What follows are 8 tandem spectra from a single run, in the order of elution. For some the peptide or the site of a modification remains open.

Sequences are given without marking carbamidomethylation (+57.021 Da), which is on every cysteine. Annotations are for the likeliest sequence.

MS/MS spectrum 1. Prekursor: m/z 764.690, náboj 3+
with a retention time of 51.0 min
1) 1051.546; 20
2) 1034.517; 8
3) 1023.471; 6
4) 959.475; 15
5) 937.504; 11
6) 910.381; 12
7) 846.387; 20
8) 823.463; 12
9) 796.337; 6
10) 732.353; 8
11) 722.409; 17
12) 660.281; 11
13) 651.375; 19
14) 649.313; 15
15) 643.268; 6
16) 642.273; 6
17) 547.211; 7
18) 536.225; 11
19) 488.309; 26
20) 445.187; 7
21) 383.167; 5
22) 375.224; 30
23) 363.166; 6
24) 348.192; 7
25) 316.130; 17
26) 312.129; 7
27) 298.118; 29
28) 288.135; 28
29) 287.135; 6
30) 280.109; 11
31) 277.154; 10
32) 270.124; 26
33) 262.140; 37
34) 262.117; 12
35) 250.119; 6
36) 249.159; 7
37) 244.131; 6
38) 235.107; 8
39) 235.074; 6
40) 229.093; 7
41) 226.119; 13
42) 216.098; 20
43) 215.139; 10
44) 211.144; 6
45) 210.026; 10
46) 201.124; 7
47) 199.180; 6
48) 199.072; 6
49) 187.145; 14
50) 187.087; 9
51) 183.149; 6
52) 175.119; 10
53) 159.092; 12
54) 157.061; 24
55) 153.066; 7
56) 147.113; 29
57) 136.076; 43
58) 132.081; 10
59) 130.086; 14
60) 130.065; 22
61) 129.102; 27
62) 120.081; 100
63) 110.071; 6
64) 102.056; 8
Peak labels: 120.081 immonium F | 136.076 immonium Y | 262.140 y(2) | 375.224 y(3) | 298.118 b(2)-H2O | 147.113 y(1) | 288.135 a(2) | 129.102 y(1)-H2O | 488.309 y(4) | 216.098 NT internal | 1051.546 y(9) | 651.375 y(5) | 316.130 b(2) | 722.409 y(6) | 187.145 TL-CO internal | 130.086 y(1)-NH3 | 159.092 immonium W | 262.117 FN internal | 823.463 y(7) | 660.281 b(5)-H2O | 937.504 y(8) | 215.139 TL internal | 277.154 YL internal | 1034.517 y(9)-NH3 | 235.107 AY internal | 102.056 a(1) | 249.159 YL-CO internal | 229.093 NN internal | 348.192 AYL internal | 445.187 b(3)-H2O | 235.074 SM(ox) internal | 244.131 y(2)-H2O | 363.166 FNT internal | 287.135 NTA internal
Putative peptide: EWFNTDSM(ox)TLNNTAYLLDK (0.99)

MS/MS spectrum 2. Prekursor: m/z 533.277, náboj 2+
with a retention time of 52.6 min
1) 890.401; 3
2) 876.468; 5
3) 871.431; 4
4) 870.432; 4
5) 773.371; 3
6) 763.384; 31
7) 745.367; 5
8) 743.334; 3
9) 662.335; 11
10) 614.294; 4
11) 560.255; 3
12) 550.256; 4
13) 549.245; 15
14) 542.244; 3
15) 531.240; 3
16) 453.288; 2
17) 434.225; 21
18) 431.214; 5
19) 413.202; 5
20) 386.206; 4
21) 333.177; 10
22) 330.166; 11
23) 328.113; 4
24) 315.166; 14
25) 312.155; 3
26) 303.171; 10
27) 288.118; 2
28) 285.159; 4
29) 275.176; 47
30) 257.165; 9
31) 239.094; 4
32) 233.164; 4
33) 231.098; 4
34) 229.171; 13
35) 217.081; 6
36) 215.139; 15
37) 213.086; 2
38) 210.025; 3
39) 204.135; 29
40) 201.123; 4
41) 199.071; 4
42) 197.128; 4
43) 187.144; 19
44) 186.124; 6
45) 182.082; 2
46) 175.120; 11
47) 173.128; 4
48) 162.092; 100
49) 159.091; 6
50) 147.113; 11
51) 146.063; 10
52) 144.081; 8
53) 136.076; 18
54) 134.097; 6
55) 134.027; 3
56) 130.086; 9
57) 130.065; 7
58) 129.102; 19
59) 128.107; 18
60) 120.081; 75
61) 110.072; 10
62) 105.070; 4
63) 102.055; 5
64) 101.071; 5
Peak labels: 162.092 a(1) | 120.081 immonium F | 275.176 a(2) | 763.384 y(7) | 204.135 y(2) | 434.225 y(4) | 129.102 y(1)-H2O | 187.144 LT-CO internal | 215.139 LT internal | 315.166 y(3)-H2O | 147.113 y(1) | 330.166 TLD internal | 662.335 y(6) | 333.177 y(3) | 303.171 b(2) | 130.086 y(1)-NH3 | 186.124 y(2)-H2O | 217.081 DT internal | 745.367 y(7)-H2O | 102.055 immonium E | 876.468 y(8) | 431.214 TLDT internal | 386.206 b(3)-H2O | 285.159 b(2)-H2O | 231.098 TE internal | 199.071 DT-H2O internal | 197.128 LT-H2O internal | 531.240 y(5)-H2O | 312.155 TLD-H2O internal | 288.118 TEG internal | 213.086 TE-H2O internal
Putative peptide: (ac)-FLTLDTEGK (0.99)

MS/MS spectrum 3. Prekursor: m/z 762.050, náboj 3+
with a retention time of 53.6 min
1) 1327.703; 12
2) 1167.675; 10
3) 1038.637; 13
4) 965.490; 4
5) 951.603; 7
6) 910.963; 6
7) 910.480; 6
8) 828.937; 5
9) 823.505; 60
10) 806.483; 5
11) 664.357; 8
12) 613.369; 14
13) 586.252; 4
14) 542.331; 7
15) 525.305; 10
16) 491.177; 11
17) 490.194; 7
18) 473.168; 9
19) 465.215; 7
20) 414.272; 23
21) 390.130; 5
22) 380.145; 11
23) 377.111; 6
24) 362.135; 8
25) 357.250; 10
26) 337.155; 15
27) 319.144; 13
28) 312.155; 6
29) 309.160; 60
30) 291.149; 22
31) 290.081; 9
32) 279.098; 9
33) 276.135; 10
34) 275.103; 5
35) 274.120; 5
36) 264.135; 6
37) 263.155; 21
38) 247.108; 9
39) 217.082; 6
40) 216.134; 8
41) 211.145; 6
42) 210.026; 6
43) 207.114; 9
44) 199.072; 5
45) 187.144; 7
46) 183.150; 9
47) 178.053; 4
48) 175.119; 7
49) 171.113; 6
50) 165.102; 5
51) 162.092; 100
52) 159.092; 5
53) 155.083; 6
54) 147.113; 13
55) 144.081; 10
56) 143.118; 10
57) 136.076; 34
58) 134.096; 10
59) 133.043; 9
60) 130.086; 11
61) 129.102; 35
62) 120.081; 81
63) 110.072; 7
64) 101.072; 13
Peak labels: 162.092 a(1) | 120.081 immonium F | 823.505 y(8) | 309.160 a(2) | 129.102 y(1)-H2O | 136.076 immonium Y | 414.272 y(4) | 263.155 y(5)-NH3 2+ | 337.155 b(2) | 613.369 y(6) | 319.144 b(2)-H2O | 147.113 y(1) | 101.072 immonium Q | 1038.637 y(10) | 1327.703 y(12) | 380.145 YDT internal | 130.086 y(1)-NH3 | 525.305 y(5)-NH3 | 276.135 FQ internal | 1167.675 y(11) | 357.250 y(3) | 279.098 YD internal | 183.150 PL-CO internal | 133.043 immonium C(cam) | 290.081 CE internal | 216.134 SK internal | 664.357 y(12) 2+ | 362.135 YDT-H2O internal | 490.194 DTLC internal | 465.215 b(3) | 951.603 y(9) | 542.331 y(5) | 377.111 CES internal | 217.082 DT internal | 211.145 PL internal | 155.083 GP internal | 806.483 y(8)-NH3 | 828.937 y(15) 2+ | 199.072 DT-H2O internal | 965.490 y(17)-H2O 2+
Putative peptide: (ac)-FFQYDTLCESKPLAQGPLK (0.99)

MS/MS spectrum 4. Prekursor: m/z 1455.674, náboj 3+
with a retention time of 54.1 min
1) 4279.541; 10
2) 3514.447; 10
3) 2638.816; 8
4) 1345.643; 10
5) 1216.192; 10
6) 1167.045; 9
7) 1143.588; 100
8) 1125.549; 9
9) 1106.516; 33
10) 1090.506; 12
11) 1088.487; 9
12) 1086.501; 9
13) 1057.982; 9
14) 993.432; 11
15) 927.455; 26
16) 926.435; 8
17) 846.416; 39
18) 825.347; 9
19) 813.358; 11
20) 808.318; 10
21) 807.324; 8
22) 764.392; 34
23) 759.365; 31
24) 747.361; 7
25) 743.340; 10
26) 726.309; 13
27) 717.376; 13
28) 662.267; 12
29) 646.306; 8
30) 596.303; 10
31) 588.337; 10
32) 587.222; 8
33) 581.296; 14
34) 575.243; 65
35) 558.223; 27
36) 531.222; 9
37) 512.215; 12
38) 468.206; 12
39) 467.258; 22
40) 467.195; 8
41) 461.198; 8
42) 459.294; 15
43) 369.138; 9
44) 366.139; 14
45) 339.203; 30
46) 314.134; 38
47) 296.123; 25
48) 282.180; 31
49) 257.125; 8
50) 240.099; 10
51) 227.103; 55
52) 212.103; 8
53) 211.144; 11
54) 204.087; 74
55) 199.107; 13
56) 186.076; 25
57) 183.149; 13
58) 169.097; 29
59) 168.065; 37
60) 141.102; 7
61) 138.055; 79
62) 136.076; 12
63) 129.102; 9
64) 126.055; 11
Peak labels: 1143.588 y(10) | 575.243 PESFN internal | 846.416 y(7) | 314.134 SPE internal | 1106.516 b(10) | 759.365 PIQQEY internal | 282.180 PAL internal | 339.203 PIQ internal | 296.123 SPE-H2O internal | 467.258 PIQQ internal | 459.294 y(4) | 581.296 PSGPEI internal | 717.376 y(6) | 468.206 PSGPE internal | 136.076 immonium Y | 993.432 b(9) | 1345.643 y(12) | 808.318 b(7)-NH3 | 596.303 PIQQE internal | 588.337 y(5) | 825.347 b(7) | 129.102 y(1)-H2O | 1167.045 y(21) 2+ | 807.324 b(7)-H2O
Putative peptide: YSPESFNPALPAPIQQEYPSGPEIMEM(ox)SDPTVEEEQALK (0.45); or YSPESFNPALPAPIQQEYPSGPEIM(ox)EMSDPTVEEEQALK (0.40)

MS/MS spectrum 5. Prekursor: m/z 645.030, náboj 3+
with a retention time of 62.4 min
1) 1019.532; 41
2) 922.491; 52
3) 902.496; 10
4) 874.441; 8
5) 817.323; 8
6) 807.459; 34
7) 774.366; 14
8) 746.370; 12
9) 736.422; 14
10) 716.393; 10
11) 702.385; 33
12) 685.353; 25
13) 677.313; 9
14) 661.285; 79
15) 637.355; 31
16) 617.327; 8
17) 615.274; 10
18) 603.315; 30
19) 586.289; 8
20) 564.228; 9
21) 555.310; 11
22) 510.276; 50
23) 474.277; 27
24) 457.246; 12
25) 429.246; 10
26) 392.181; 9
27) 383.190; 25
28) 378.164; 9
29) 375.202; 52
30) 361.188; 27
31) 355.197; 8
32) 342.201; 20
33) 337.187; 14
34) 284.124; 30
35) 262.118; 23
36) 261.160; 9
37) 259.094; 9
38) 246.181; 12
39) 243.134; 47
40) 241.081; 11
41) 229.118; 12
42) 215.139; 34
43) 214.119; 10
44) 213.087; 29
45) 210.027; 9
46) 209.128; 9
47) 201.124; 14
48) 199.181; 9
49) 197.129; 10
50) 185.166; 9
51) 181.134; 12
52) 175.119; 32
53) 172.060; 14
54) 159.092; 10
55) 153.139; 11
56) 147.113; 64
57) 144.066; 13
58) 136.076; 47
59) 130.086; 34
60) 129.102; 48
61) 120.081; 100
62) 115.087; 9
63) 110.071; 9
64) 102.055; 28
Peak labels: 120.081 immonium F | 661.285 PN(deam)AVYD internal | 147.113 y(1) | 922.491 y(8) | 375.202 NFL internal | 510.276 y(9) 2+ | 129.102 y(1)-H2O | 243.134 b(2) | 136.076 immonium Y | 1019.532 y(9) | 130.086 y(1)-NH3 | 807.459 y(7) | 215.139 a(2) | 702.385 b(6) | 637.355 y(5) | 284.124 PN(deam)A internal | 213.087 PN(deam) internal | 102.055 immonium E | 361.188 VNF internal | 383.190 VPN(deam)A internal | 685.353 b(6)-NH3 | 262.118 NF internal | 342.201 b(3) | 736.422 y(6) | 201.124 EV-CO internal | 246.181 y(2) | 229.118 EV internal | 555.310 b(5) | 197.129 VP internal | 214.119 VN internal | 378.164 VYD internal | 261.160 FL internal | 392.181 YDI internal
Putative peptide: IEVVNFLVPN(deam)AVYDIVK (0.99)

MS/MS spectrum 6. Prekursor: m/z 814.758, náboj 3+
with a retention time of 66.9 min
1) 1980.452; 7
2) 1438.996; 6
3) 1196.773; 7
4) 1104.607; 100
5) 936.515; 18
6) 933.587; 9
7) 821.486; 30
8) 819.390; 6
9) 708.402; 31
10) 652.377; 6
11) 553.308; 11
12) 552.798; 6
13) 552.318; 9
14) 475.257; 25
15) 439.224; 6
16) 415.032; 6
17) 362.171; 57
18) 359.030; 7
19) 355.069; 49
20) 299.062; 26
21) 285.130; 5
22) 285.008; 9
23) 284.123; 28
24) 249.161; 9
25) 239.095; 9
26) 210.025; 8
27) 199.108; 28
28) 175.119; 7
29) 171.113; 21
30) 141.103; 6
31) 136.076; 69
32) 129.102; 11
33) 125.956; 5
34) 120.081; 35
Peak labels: 1104.607 y(10) | 136.076 immonium Y | 362.171 b(3) | 120.081 immonium F | 708.402 y(6) | 821.486 y(7) | 199.108 b(2) | 284.123 PAD internal | 475.257 b(4) | 171.113 a(2) | 936.515 y(8) | 552.318 y(4) | 175.119 y(1) | 552.798 y(10) 2+ | 439.224 y(3)
Putative peptide: (ac)-GVYIIGSSGFDSIPADLGVIYTR (0.90)

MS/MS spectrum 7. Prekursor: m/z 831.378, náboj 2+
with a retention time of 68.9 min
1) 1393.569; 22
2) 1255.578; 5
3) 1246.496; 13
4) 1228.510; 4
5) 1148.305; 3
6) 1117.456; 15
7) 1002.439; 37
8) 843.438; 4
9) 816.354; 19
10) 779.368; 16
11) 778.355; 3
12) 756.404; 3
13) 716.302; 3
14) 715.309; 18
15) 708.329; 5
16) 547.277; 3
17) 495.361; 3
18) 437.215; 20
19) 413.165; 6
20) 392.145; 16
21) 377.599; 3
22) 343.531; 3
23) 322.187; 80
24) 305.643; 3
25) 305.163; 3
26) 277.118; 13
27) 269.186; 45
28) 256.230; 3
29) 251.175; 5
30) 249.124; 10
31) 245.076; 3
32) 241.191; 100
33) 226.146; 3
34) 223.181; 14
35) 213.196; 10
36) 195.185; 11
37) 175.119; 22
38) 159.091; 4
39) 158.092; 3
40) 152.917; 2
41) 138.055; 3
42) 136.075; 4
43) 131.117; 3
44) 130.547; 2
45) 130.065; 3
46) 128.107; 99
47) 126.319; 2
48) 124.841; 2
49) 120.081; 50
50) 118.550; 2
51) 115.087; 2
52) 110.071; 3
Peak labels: 241.191 a(2) | 128.107 a(1) | 322.187 y(2) | 120.081 immonium F | 269.186 b(2) | 1002.439 y(7) | 1393.569 y(10) | 175.119 y(1) | 437.215 y(3) | 816.354 y(6) | 715.309 y(5) | 392.145 FED internal | 1117.456 y(8) | 277.118 FE internal | 1246.496 y(9) | 249.124 FE-CO internal | 251.175 b(2)-H2O | 159.091 immonium W | 136.075 immonium Y | 158.092 y(1)-NH3 | 305.163 y(2)-NH3 | 245.076 ED internal
Putative peptide: (ac)-LLFEDWTYDDFR (0.99)

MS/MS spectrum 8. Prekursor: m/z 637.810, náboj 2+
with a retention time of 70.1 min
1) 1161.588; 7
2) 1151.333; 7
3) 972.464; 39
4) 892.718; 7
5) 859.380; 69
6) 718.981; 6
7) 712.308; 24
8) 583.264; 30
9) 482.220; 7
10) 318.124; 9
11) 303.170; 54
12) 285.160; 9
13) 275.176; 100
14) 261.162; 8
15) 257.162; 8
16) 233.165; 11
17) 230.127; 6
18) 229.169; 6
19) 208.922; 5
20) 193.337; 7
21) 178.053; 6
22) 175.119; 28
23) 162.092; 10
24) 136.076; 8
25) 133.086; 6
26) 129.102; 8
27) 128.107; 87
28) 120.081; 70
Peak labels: 275.176 a(2) | 128.107 a(1) | 120.081 immonium F | 859.380 y(6) | 303.170 b(2) | 972.464 y(7) | 583.264 y(4) | 175.119 y(1) | 712.308 y(5) | 233.165 FI-CO internal | 318.124 y(2)-NH3 | 285.160 b(2)-H2O | 261.162 FI internal | 482.220 y(3)
Putative peptide: (ac)-LFIFETFCR (0.90)

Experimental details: Sampled organism(s): Homo sapiens. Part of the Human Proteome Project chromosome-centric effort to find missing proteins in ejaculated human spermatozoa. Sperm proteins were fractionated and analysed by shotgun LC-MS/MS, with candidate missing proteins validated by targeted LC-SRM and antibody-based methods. The sample: material: ejaculated spermatozoa. Peptides were produced with trypsin as the protease. Which fragmentation method? HCD.